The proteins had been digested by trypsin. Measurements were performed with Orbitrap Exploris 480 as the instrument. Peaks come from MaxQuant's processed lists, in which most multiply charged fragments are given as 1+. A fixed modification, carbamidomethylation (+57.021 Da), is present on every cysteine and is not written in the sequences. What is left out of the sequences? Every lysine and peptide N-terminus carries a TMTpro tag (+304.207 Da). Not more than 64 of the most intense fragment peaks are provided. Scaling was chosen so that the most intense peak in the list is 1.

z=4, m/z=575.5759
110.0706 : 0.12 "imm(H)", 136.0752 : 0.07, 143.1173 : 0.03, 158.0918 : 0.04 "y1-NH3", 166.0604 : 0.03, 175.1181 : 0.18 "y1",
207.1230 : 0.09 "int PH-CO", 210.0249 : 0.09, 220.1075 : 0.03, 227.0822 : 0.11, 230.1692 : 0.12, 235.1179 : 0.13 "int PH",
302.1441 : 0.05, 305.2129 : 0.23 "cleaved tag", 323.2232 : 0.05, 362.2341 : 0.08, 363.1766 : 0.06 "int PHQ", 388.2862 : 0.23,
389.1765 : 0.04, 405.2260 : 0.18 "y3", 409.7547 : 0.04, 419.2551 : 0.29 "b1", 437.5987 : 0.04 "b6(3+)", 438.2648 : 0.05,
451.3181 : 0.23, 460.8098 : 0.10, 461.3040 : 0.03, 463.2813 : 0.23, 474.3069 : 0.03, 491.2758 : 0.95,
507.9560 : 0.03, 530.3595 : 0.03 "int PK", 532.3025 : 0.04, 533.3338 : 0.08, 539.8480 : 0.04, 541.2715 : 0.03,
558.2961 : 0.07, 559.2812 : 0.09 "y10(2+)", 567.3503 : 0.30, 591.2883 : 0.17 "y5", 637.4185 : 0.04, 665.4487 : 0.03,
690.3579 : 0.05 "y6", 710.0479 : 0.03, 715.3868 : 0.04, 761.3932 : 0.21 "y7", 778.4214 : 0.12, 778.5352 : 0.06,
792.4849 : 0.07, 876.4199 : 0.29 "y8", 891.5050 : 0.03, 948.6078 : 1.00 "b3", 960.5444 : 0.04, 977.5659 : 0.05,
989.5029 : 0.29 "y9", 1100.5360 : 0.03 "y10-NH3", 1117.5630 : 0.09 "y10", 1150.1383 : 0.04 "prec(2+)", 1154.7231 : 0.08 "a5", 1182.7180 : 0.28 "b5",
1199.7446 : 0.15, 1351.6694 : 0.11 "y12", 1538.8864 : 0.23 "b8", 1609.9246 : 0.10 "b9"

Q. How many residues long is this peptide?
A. 15 residues.

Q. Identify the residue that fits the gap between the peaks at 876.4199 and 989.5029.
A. Difference 113.0830, in line with leucine or isoleucine (L/I) (residue mass 113.0841).

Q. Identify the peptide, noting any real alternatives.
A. NPKPHQLDAVADMVR, probability 0.99